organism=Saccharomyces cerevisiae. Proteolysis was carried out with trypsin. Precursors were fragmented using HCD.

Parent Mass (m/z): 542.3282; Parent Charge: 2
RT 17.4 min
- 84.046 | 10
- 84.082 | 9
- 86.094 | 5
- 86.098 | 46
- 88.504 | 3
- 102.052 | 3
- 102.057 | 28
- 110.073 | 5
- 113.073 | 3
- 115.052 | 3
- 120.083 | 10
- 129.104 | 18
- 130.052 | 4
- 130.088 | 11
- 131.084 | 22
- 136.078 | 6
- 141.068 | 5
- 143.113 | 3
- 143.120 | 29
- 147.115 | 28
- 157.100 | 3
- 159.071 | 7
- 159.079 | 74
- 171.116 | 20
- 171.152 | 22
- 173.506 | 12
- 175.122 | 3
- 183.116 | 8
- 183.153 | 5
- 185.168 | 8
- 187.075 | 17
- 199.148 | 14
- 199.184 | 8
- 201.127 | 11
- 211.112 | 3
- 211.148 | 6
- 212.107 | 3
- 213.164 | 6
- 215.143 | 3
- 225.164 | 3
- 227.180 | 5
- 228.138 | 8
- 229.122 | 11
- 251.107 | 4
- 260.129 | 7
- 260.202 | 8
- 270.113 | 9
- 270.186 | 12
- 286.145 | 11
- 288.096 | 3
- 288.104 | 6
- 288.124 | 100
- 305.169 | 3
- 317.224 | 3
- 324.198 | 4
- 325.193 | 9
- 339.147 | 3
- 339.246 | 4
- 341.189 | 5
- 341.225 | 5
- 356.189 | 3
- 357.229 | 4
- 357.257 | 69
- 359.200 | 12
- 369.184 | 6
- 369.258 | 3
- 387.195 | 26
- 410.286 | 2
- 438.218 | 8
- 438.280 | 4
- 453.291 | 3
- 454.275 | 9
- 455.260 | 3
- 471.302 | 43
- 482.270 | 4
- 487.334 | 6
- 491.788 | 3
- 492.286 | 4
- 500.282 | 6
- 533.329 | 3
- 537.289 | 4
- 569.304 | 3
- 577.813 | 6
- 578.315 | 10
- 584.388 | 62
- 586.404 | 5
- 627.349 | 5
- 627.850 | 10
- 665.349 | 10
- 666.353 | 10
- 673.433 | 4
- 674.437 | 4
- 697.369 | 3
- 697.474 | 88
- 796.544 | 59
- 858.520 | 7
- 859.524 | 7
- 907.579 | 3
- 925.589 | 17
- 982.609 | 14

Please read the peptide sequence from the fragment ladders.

The neutral mass of the precursor (m/z 542.3282, 2+) is 1082.642 Da.

With water plus a proton (19.018) as the starting point, the y ladder from the C-terminus reads:
y1 147.115: +128.097 = K
y2 260.202: +113.087 = L/I
y3 357.257: +97.055 = P
y4 471.302: +114.045 = N
y5 584.388: +113.086 = L/I
y6 697.474: +113.086 = L/I
y7 796.544: +99.070 = V
y8 925.589: +129.045 = E
y9 982.609: +57.020 = G
MH+ minus the last y ion: 101.04 = T

The b ladder begins at 1.007 (a proton) and is read from the N-terminus:
b2 159.079: +158.072 = tentatively A + S, or G + T, order unknown
b3 288.124: +129.045 = E
b4 387.195: +99.071 = V
b5 500.282: +113.087 = L/I

TGEVIINPLK, calculated mass 1082.634 Da, is the peptide that was matched. Note that the steps do not separate L from I.

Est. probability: 99%
Peak annotations:
ion	m/z
y1 +K	147.115
y2 +L	260.202
y3 +P	357.257
y4 +N	471.302
y5 +I	584.388
y6 +I	697.474
y7 +V	796.544
y8 +E	925.589
y9 +G	982.609
b2 +TG	159.079
b3 +E	288.124
b4 +V	387.195
b5 +I	500.282
y1-H2O	129.104
y1-NH3	130.088
y3-H2O	339.246
y4-H2O	453.291
y4-NH3	454.275
y8-H2O	907.579
b2-H2O	141.068
b3-H2O	270.113
b4-H2O	369.184
b5-H2O	482.270
a2	131.084
a3	260.129
a4	359.200
prec-H2O 2+	533.329
int(PL-CO)	183.153
int(VI-CO)	185.168
int(GE)	187.075
int(II-CO)	199.184
int(EV-CO)	201.127
int(EV-H2O)	211.112
int(PL)	211.148
int(NP)	212.107
int(VI)	213.164
int(II)	227.180
int(IN)	228.138
int(EV)	229.122
int(GEV)	286.145
int(INP)	325.193
int(IIN)	341.225
int(IINP)	438.280
immonium E-H2O	84.046
immonium K-NH3	84.082
immonium L/I	86.098
immonium E	102.057